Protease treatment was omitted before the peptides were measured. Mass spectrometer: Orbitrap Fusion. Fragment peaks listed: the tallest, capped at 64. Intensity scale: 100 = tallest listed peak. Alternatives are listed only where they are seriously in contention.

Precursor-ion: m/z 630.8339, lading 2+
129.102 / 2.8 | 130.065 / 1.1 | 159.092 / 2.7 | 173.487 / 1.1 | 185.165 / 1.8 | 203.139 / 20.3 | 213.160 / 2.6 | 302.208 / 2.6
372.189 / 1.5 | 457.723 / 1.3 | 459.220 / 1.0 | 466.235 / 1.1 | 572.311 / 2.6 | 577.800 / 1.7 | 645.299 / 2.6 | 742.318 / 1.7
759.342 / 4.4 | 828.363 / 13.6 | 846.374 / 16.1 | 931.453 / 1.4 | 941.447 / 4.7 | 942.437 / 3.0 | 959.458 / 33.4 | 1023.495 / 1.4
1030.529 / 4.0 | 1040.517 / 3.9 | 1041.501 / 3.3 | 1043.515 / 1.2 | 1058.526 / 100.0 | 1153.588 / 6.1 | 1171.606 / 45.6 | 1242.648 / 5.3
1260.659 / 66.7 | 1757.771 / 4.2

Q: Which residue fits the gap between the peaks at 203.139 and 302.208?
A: Delta = 99.069; match: valine (V) (residue mass 99.068).

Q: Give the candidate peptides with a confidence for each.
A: KQDSWNSLVLA
Estimated probability: 0.99

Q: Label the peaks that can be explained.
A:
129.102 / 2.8 unassigned | 130.065 / 1.1 unassigned | 159.092 / 2.7 immonium W | 173.487 / 1.1 unassigned | 185.165 / 1.8 internal LV-CO | 203.139 / 20.3 y2 | 213.160 / 2.6 internal LV | 302.208 / 2.6 y3
372.189 / 1.5 b3 | 457.723 / 1.3 unassigned | 459.220 / 1.0 b4 | 466.235 / 1.1 unassigned | 572.311 / 2.6 unassigned | 577.800 / 1.7 b10-NH3²⁺ | 645.299 / 2.6 b5 | 742.318 / 1.7 b6-NH3
759.342 / 4.4 b6 | 828.363 / 13.6 b7-H2O | 846.374 / 16.1 b7 | 931.453 / 1.4 unassigned | 941.447 / 4.7 b8-H2O | 942.437 / 3.0 b8-NH3 | 959.458 / 33.4 b8 | 1023.495 / 1.4 unassigned
1030.529 / 4.0 a9 | 1040.517 / 3.9 b9-H2O | 1041.501 / 3.3 b9-NH3 | 1043.515 / 1.2 unassigned | 1058.526 / 100.0 b9 | 1153.588 / 6.1 unassigned | 1171.606 / 45.6 b10 | 1242.648 / 5.3 unassigned
1260.659 / 66.7 p | 1757.771 / 4.2 unassigned

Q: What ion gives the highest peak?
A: m/z 1058.526: b9, the first 9 residues (KQDSWNSLV), charge 1+.

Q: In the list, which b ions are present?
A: b3, b4, b5, b6, b7, b8, b9 and b10.

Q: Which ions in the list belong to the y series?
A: y2 and y3.

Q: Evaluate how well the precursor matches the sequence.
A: Calculation gives m/z 630.8328, hence an error of +1.8 ppm.